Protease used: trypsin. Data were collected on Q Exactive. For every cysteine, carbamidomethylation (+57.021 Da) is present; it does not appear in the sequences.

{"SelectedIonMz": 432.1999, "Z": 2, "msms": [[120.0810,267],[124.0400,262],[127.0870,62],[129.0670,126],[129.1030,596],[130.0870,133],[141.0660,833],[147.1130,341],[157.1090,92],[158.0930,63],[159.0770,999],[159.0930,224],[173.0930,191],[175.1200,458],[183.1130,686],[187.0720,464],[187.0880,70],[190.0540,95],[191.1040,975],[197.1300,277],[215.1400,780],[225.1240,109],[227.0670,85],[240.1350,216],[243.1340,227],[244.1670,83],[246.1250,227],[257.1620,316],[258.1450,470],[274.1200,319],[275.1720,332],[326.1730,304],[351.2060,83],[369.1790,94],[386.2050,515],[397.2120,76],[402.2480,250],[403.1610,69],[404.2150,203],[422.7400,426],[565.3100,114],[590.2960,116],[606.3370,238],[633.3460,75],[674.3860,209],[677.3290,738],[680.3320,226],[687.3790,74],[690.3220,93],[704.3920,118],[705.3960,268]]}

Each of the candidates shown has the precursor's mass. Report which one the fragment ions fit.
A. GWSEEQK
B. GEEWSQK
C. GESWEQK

C, sequence GESWEQK. Matched ions (b and y): 3 for A, 4 for B and 6 for C.

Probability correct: 99%
Ion assignments:
- y1, 147.11
- y2, 275.17
- y3, 404.22
- y4, 590.30
- y5, 677.33
- b2, 187.07
- y1-H2O, 129.10
- y1-NH3, 130.09
- y2-H2O, 257.16
- y2-NH3, 258.15
- y3-H2O, 386.21
- a2, 159.08
- int. ESW, 403.16
- W immonium, 159.09